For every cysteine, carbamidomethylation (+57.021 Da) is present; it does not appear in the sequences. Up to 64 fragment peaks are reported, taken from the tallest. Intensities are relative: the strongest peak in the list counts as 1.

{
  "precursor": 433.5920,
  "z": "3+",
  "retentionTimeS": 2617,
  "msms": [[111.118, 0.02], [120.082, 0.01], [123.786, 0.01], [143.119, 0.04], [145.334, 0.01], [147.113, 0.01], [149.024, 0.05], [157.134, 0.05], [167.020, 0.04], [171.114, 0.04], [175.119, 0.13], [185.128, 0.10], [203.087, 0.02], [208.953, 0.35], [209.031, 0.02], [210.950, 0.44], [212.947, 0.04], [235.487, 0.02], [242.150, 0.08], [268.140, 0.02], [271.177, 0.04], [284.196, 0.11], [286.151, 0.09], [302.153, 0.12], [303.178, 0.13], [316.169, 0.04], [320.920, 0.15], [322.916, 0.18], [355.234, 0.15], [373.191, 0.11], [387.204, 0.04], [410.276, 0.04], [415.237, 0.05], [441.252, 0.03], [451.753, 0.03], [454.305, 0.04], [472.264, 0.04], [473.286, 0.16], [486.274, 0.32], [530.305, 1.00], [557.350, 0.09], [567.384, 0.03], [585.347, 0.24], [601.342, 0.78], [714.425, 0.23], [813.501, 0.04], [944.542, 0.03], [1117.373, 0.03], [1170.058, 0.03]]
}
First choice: LAVAMVLAGGIQR
Posterior probability: 0.99
Other possibilities: none found
Backbone bonds with an ion: 10 of 12 | Taxon: Homo sapiens | Measured neutral mass: 1297.754 Da
Annotated peaks: internal AV-CO = 143.119 | a2 = 157.134 | internal AV = 171.114 | y1 = 175.119 | b2 = 185.128 | internal AM = 203.087 | internal IQ = 242.150 | b3 = 284.196 | y2-NH3 = 286.151 | internal VAM = 302.153 | y2 = 303.178 | b4 = 355.234 | internal AVAM = 373.191 | internal AMVL = 415.237 | y4 = 473.286 | b5 = 486.274 | y5 = 530.305 | a6 = 557.350 | b6 = 585.347 | y6 = 601.342 | y7 = 714.425 | y8 = 813.501 | y9 = 944.542

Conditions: The sample derives from Homo sapiens. Digested with trypsin. Spectra were acquired by HCD fragmentation.